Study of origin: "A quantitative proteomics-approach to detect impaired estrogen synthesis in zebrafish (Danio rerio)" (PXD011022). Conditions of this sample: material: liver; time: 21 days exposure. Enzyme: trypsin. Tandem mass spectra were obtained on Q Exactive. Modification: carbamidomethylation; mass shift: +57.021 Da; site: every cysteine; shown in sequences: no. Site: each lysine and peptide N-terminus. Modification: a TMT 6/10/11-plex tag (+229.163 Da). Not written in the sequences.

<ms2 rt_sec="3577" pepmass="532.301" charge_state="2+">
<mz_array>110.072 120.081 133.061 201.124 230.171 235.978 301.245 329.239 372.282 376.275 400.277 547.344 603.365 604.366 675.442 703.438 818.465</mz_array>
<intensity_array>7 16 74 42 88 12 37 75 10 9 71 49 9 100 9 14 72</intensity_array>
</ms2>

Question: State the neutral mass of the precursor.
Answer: It comes to 1062.587 Da, via (m/z − 1.00728) × 2.

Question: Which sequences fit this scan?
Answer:
* VAFGVDLN (0.99)

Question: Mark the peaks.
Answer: 120.081 (immonium F); 133.061 (y1); 230.171 (whole tag); 301.245 (a1); 329.239 (b1); 372.282 (a2); 400.277 (b2); 547.344 (b3); 604.366 (b4); 675.442 (a5); 703.438 (b5); 818.465 (b6)